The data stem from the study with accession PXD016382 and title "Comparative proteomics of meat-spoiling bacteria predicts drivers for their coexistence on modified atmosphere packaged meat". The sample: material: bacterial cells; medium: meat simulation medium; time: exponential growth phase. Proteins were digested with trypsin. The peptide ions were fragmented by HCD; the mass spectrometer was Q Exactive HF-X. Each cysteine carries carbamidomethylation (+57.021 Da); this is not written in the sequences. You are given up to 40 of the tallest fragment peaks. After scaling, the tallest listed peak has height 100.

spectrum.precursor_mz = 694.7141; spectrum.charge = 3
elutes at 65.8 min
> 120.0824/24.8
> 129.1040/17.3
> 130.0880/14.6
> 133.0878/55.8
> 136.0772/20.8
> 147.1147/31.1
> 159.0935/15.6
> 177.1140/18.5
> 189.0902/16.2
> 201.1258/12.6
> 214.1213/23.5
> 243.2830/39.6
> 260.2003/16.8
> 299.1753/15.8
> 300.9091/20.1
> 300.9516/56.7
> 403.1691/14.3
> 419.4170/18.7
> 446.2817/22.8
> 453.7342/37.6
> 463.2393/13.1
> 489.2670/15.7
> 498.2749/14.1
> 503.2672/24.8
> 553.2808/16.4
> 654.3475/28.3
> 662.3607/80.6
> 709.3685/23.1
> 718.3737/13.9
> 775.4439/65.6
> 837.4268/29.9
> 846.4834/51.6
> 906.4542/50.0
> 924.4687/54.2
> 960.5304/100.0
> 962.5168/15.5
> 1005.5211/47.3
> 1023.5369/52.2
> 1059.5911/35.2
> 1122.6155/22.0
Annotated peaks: 147.1147 (y1 +K), 260.2003 (y2 +L), 446.2817 (y3 +W), 662.3607 (y5 +SE), 775.4439 (y6 +L), 846.4834 (y7 +A), 960.5304 (y8 +N), 1059.5911 (y9 +V), 189.0902 (b2 +TS), 553.2808 (b6), 709.3685 (b8 +GV), 837.4268 (b10 +GA), 924.4687 (b11 +S), 1023.5369 (b12 +V), 1122.6155 (b13 +V), 654.3475 (b15++ +NA), 129.1040 (y1-H2O), 130.0880 (y1-NH3), 906.4542 (b11-H2O), 453.7342 (b11-H2O++), 1005.5211 (b12-H2O), 503.2672 (b12-H2O++), 201.1258 (LS internal), 214.1213 (VN internal), 299.1753 (NAL internal), 403.1691 (SEW internal), 159.0935 (W immonium)
Interpretation: TSGGLHGVGASVVNALSEWLK
Certainty: high, 99%
Modified residues: none
Theoretical neutral mass: 2081.0906 Da
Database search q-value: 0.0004
Protein: DNA topoisomerase 4 subunit B (parE, A0A1D2L0P2)
Organism: Brochothrix thermosphacta
Measured neutral mass: 2081.120 Da
Order not shown by the fragments: T1-S2, G3-H6, G7-V8, G9-A10, S17-E18